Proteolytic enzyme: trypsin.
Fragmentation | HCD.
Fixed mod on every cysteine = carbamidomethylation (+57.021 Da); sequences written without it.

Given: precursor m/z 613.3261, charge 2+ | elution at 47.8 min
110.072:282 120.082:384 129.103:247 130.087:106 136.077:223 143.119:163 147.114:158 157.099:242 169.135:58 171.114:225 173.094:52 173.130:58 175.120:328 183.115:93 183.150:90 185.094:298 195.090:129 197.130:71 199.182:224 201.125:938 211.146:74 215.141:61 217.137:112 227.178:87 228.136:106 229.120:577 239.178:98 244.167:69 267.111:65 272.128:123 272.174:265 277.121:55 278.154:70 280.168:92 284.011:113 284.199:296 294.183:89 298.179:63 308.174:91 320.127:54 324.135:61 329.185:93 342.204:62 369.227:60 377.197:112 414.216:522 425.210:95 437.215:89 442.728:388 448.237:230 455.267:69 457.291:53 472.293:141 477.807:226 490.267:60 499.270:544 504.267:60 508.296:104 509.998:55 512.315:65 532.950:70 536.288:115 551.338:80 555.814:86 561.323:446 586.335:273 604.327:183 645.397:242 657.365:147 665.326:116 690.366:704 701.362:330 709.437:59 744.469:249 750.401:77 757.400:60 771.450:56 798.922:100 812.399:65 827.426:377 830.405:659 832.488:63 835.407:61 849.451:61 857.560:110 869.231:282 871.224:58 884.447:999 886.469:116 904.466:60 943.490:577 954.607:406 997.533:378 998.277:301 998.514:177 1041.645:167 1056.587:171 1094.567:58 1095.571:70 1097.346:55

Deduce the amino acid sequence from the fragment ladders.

Precursor m/z = 613.3261, charge = 2+, neutral mass = 1224.638 Da.

Start at 19.018 (water plus a proton) and follow the y series from the C-terminus:
y1 175.120: +156.102 = R
y3 377.197: +202.077 = a gap that fits A + M, or D + S, or T + T (order open)
y4 448.237: +71.040 = A
y5 561.323: +113.086 = L/I
y6 690.366: +129.043 = E
y7 827.426: +137.060 = H
y8 884.447: +57.021 = G
y9 997.533: +113.086 = L/I
From the final y ion to the full peptide (MH+): 228.11 = a gap that fits D + L/I, or E + V, or M + P (order open)

b series, N-terminal end first, starting from the mass of a proton (1.007):
b2 229.120: +228.113 = a gap that fits D + L/I, or E + V, or M + P (order open)
b3 342.204: +113.084 = L/I
b5 536.288: +194.084 = a gap that fits G + H (order open)
b6 665.326: +129.038 = E
b8 849.451: +184.125 = a gap that fits A + L/I (order open)
Subtracting water and the last b ion from MH+: 358.18 = residues left unassigned

So far the sequence reads [228.113]LGHELA[202.077]R, with masses in place of the unread parts. Read L as L or I.

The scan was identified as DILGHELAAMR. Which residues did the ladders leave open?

DI accounts for the 228.113 gap (calc. 228.111).
AM accounts for the 202.077 gap (calc. 202.078).
Calculated mass 1224.628 Da; observed 1224.638 Da.

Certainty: secure, 99%
Annotated peaks: 884.447 is y8+; 201.125 is a2+; 690.366 is y6+; 229.120 is b2+; 499.270 is y9++; 414.216 is y7++; 561.323 is y5+; 442.728 is y8++; 997.533 is y9+; 827.426 is y7+; 175.120 is y1+; 284.199 is internal ILG; 110.072 is H immonium; 448.237 is y4+; 171.114 is internal LG; 199.182 is internal IL-CO; 604.327 is parent-H2O++; 143.119 is internal LG-CO; 195.090 is internal GH; 665.326 is b6+; 536.288 is b5+; 377.197 is y3+; 308.174 is internal LGH; 437.215 is internal LGHE; 227.178 is internal IL; 555.814 is y10++; 267.111 is internal HE; 342.204 is b3+; 849.451 is b8+; 324.135 is internal GHE; 490.267 is y9-H2O++